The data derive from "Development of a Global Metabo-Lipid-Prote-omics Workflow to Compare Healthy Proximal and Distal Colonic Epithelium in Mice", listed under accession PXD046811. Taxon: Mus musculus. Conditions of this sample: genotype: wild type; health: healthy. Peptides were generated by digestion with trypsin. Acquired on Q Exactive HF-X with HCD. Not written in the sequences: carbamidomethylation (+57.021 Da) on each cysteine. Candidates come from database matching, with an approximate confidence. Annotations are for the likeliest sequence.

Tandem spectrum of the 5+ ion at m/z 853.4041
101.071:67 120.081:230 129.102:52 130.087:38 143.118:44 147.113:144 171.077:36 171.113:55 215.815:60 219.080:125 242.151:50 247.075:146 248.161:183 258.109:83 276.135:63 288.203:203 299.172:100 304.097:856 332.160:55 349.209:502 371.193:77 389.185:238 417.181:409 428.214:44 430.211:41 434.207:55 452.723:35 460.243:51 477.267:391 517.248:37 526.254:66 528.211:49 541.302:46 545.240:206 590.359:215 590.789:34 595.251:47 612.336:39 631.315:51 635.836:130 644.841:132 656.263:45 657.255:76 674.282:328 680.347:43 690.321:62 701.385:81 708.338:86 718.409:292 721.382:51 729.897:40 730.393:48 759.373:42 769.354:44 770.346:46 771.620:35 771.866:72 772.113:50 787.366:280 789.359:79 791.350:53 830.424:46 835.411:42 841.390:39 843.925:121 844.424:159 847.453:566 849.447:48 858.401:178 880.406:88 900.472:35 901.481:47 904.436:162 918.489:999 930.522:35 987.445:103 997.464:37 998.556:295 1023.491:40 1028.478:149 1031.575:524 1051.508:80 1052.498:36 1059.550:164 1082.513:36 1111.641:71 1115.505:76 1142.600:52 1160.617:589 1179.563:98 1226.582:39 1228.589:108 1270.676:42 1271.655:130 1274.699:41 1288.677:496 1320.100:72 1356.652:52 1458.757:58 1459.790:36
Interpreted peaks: no assignments
Suggested sequence: none found